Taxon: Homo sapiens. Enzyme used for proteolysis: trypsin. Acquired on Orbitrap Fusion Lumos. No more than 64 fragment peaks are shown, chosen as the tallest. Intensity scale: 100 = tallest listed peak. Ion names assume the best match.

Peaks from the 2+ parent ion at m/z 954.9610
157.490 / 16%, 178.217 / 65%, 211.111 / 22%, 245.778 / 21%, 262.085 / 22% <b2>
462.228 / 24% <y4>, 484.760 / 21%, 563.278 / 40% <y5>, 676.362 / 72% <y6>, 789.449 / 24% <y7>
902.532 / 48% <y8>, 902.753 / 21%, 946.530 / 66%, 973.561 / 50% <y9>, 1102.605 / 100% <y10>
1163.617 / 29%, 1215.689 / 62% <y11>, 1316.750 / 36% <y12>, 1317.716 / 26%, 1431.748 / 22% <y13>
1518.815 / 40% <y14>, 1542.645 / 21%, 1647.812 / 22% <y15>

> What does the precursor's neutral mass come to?
Applying (m/z − 1.00728) × 2 yields 1907.907 Da.

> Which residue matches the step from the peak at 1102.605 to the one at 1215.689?
Observed 113.084, residue mass 113.084, matched to leucine or isoleucine (L/I).

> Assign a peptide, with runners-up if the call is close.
{"TC(cam)ESDTLEALLLTASER": 0.99}

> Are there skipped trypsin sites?
No site was missed.